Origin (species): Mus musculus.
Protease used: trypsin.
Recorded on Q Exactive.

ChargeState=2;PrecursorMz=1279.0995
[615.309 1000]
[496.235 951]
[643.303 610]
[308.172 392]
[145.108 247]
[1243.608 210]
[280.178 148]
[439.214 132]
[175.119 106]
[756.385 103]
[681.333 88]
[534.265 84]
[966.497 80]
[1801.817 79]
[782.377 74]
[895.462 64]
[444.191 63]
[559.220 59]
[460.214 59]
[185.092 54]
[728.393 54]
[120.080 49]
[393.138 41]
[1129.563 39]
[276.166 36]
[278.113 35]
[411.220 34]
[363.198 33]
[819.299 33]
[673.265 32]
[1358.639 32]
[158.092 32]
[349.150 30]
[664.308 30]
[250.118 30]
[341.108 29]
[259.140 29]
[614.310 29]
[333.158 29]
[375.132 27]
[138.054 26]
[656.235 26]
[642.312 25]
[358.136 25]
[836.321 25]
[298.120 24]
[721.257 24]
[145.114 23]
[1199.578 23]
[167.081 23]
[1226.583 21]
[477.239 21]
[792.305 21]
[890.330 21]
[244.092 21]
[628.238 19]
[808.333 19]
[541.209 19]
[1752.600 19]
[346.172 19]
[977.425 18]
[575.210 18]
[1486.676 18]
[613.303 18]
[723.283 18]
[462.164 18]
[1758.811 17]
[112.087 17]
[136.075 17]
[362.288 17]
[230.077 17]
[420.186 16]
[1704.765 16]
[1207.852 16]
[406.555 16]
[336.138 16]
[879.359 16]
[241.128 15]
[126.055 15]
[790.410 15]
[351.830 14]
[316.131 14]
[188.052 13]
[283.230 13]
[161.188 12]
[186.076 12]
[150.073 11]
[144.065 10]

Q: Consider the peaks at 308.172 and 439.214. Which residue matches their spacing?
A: A difference of 131.042 is observed; it matches methionine (M), residue mass 131.040.

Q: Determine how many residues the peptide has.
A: 21 residues in total.

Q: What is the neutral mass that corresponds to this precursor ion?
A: 2556.184 Da, obtained as 2 × (m/z − 1.00728).

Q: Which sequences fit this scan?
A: [iTRAQ4plex]-YMGFIPSMQDNYALTFGNSTR [99%]

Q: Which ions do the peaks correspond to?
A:
112.087	imm R-NH3
120.080	imm F
136.075	imm Y
145.108	intact tag
158.092	y1-NH3
167.081	int PS-H2O
175.119	y1
185.092	int PS
230.077	int DN
244.092	int QD
250.118	int NY-CO
259.140	y2-NH3
276.166	y2
278.113	int NY
280.178	a1
298.120	int PSM-H2O
308.172	b1
316.131	int PSM
336.138	int MGF
346.172	y3-NH3
349.150	int NYA
358.136	int QDN
363.198	y3
375.132	int MQD
393.138	int DNY
411.220	a2
420.186	int TFGN
439.214	b2
444.191	int PSMQ
460.214	y4-NH3
462.164	int SMQD
477.239	y4
496.235	b3
534.265	y5
559.220	int PSMQD
613.303	y11-H2O^2
615.309	a4
643.303	b4
664.308	y6-NH3
673.265	int PSMQDN
681.333	y6
728.393	a5
756.385	b5
782.377	y7
895.462	y8
966.497	y9
1129.563	y10
1199.578	b9
1226.583	y11-NH3
1243.608	y11
1358.639	y12
1486.676	y13
1704.765	y15
1758.811	b14-NH3
1801.817	y16